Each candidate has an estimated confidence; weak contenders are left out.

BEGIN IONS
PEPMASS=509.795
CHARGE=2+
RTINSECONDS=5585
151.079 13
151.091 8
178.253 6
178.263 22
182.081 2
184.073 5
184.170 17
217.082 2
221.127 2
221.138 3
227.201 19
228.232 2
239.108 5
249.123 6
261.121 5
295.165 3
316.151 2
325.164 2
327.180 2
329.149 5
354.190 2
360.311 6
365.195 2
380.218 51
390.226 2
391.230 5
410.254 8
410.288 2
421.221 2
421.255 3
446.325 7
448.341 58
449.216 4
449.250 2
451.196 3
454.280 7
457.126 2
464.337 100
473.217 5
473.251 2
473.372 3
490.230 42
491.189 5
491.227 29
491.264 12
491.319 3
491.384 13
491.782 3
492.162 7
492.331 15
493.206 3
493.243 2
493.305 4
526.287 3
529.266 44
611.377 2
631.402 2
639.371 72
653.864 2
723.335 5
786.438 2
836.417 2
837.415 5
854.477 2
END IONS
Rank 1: SEVPIIFTL
ID confidence: 80%
Next best: LTDPVLFTL 15%
Observed mass: 1017.575 Da
Fragment assignments (top candidate): 217.082 is b2 | 316.151 is b3 | 380.218 is y3 | 493.305 is y4 | 526.287 is b5 | 611.377 is a6 | 639.371 is b6 | 786.438 is b7

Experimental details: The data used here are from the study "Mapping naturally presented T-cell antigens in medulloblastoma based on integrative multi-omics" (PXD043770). Material from Homo sapiens was analysed. The sample: material: brain tumor tissue; clinical group: medulloblastoma; extract: HLA class I immunoprecipitation (W6/32). No protease was used to prepare these peptides. Mass spectrometer: Orbitrap Fusion Lumos. Fragmentation method: CID.